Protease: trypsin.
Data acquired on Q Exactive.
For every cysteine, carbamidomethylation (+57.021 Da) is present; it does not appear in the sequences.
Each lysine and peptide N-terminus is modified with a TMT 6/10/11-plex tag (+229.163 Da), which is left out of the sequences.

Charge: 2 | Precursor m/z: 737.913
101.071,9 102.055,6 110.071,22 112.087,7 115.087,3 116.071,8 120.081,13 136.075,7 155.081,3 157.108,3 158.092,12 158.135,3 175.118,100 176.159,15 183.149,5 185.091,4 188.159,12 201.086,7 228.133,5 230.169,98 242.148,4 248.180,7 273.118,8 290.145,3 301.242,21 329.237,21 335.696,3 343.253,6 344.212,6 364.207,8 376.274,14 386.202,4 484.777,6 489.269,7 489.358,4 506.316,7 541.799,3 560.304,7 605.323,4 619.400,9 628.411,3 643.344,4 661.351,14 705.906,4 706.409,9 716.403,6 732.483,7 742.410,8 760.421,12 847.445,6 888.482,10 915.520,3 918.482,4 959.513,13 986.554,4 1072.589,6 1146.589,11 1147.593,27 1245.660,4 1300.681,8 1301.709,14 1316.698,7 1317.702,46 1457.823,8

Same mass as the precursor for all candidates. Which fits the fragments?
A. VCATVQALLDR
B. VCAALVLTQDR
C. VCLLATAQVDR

A, sequence VCATVQALLDR.

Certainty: 0.99
Peak annotations: 175.118 y1; 290.145 y2; 915.520 y8; 986.554 y9; 1146.589 y10; 329.237 b1; 489.269 b2; 560.304 b3; 661.351 b4; 760.421 b5; 888.482 b6; 959.513 b7; 1072.589 b8; 157.108 y1-H2O; 158.092 y1-NH3; 273.118 y2-NH3; 386.202 y3-NH3; 484.777 y9-H2O++; 643.344 b4-H2O; 742.410 b5-H2O; 301.242 a1; 101.071 imm Q; 112.087 imm R-NH3; 230.169 cleaved tag